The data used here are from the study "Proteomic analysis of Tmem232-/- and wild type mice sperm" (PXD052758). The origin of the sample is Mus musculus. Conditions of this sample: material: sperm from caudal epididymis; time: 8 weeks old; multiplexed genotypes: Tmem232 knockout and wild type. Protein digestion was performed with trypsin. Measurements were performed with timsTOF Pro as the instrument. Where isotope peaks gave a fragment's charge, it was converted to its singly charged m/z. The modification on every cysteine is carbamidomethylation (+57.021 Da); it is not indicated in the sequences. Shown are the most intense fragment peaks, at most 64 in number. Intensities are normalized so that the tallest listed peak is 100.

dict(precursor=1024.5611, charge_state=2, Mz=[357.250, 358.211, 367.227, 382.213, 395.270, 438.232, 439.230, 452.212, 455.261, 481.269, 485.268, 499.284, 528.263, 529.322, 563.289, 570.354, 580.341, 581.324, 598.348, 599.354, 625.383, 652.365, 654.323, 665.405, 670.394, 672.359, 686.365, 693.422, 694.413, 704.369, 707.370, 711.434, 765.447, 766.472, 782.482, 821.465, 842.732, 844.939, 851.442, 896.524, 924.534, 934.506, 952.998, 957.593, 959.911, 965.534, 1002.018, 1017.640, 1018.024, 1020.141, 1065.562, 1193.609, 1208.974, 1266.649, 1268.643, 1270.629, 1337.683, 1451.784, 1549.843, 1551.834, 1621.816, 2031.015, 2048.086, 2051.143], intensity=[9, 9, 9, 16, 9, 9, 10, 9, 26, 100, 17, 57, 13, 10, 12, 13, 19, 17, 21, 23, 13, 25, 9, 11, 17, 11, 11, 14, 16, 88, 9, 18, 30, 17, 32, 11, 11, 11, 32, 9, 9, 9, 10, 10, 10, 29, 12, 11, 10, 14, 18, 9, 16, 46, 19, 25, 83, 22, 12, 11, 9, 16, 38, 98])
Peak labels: [(481.269, "b5-H2O+"), (704.369, "y6+"), (1337.683, "y13+"), (499.284, "b5+"), (1266.649, "y12+"), (851.442, "y7+"), (782.482, "b8+"), (765.447, "b8-NH3+"), (965.534, "b11-H2O+"), (598.348, "b6+"), (580.341, "b6-H2O+"), (1065.562, "y9+"), (711.434, "b7+"), (581.324, "b6-NH3+"), (382.213, "b4-H2O+"), (694.413, "b7-NH3+"), (693.422, "b7-H2O+"), (1549.843, "y15+"), (686.365, "y6-H2O+"), (896.524, "b10+"), (358.211, "LFP internal")]
Plausible peptides: {"LANTVVLAGGSTLFPGFVER": 0.90}
Mods: none
From protein: Actin-like protein 10 (Actl10, A2AKE7)
Protein's organism: Mus musculus
Precursor neutral mass: 2047.108 Da